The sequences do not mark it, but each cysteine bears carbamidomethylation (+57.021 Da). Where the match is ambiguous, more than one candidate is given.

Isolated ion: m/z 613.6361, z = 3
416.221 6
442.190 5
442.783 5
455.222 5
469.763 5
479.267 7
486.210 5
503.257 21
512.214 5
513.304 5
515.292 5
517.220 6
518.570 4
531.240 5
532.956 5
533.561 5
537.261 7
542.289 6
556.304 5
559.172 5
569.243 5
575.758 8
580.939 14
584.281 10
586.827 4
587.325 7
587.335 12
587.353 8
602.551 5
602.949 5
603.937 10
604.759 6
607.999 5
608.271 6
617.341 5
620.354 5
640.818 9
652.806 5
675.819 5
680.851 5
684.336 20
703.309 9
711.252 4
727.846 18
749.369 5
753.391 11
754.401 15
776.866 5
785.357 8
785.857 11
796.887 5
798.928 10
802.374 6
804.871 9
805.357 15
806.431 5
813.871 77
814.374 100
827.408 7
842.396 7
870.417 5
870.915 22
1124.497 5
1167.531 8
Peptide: VIGDSSINDANHISGPSR (prob. 0.99)
Mods: none
Molecular formula: C75H123N25O29
Calculated mass: 1837.8919 Da
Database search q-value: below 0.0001
Neutral mass: 1837.886 Da
Residues whose order the peaks leave open: N8-N11, H12-I13, G15-R18
Peaks accounted for: 416.221 -> y4, 503.257 -> y5, 575.758 -> y11-NH3++, 584.281 -> y11++, 640.818 -> y12++, 675.819 -> y13-NH3++, 684.336 -> y13++, 727.846 -> y14++, 753.391 -> y7, 776.866 -> y15-NH3++, 785.357 -> y15++, 785.857 -> y15++ isotope, 804.871 -> y16-H2O++, 805.357 -> y16-NH3++, 813.871 -> y16++, 814.374 -> y16++ isotope, 870.417 -> y17++, 1167.531 -> y11

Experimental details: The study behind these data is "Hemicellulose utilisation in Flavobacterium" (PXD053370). The biological source of the sample is Flavobacterium sp. F52. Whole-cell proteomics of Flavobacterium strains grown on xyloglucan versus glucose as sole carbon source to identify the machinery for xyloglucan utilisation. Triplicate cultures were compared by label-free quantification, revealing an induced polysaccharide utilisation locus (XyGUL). Sample details: material: whole cells; medium: minimal A medium with glucose. For digestion, trypsin was used. The peptides were measured on Orbitrap Fusion.